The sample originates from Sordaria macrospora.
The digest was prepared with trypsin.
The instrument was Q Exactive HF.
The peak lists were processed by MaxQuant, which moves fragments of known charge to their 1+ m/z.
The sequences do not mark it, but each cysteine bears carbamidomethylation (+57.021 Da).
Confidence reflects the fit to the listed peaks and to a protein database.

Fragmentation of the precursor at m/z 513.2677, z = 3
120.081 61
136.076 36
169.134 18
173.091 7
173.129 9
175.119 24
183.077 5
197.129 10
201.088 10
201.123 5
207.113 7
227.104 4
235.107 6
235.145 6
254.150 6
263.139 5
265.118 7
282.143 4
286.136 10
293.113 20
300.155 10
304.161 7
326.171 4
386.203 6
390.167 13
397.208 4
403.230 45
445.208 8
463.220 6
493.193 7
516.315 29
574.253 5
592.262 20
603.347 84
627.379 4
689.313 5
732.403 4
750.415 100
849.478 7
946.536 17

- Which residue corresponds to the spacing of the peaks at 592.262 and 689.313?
  Observed difference: 97.051. Matching residue: proline (P). Residue mass: 97.053.

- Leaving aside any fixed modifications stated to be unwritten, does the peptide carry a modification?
  No, none to report.

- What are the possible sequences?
  EAVYEPVFSIVER - near certain

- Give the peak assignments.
  120.08 is imm(F); 136.08 is imm(Y); 169.13 is int(PV-CO); 173.09 is a2; 173.13 is int(SI-CO); 175.12 is y1; 183.08 is b2-H2O; 197.13 is int(PV); 201.09 is b2; 201.12 is int(SI); 207.11 is int(FS-CO); 227.10 is int(EP); 235.11 is int(FS); 235.15 is int(VY-CO); 263.14 is int(VY); 265.12 is int(YE-CO); 282.14 is b3-H2O; 293.11 is int(YE); 300.16 is b3; 304.16 is y2; 326.17 is int(EPV); 386.20 is y3-NH3; 390.17 is int(YEP); 403.23 is y3; 445.21 is b4-H2O; 463.22 is b4; 516.32 is y4; 574.25 is b5-H2O; 592.26 is b5; 603.35 is y5; 689.31 is b6; 732.40 is y6-H2O; 750.42 is y6; 849.48 is y7; 946.54 is y8